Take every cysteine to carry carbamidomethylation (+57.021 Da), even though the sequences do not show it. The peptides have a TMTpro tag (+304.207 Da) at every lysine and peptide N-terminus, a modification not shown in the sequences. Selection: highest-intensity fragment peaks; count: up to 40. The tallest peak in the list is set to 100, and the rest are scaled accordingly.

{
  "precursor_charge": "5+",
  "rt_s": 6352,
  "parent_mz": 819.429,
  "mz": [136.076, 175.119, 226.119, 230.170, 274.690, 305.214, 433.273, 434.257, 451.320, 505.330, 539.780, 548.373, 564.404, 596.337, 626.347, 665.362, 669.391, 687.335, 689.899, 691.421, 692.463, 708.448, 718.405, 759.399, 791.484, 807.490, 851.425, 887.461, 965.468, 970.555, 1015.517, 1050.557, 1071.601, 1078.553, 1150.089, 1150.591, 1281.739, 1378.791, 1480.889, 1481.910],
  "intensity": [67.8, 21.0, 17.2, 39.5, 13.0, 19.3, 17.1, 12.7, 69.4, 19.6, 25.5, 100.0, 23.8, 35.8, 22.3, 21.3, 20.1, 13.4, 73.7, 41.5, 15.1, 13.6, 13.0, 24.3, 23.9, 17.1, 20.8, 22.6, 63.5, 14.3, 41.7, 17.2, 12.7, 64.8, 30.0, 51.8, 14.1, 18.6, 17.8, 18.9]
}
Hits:
1) QYYQQPTATAAAVAAAAQPQPSVAETYYQTAPK: 0.60
2) another sequence or form: 0.40
Fragment annotation: 136.076 = Y immonium, 274.690 = y2^2, 305.214 = whole tag, 433.273 = b1, 451.320 = y1, 548.373 = y2, 596.337 = b2, 759.399 = b3, 887.461 = b4, 1015.517 = b5

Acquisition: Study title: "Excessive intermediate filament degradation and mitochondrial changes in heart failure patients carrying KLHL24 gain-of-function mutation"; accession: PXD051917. In terms of species, the sample is from Homo sapiens. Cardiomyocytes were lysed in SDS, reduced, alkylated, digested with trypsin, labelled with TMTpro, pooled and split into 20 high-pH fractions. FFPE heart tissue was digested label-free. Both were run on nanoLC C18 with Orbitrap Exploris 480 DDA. Digestion of the proteins employed trypsin. For these measurements the instrument was Orbitrap Exploris 480 and fragmentation was done by HCD.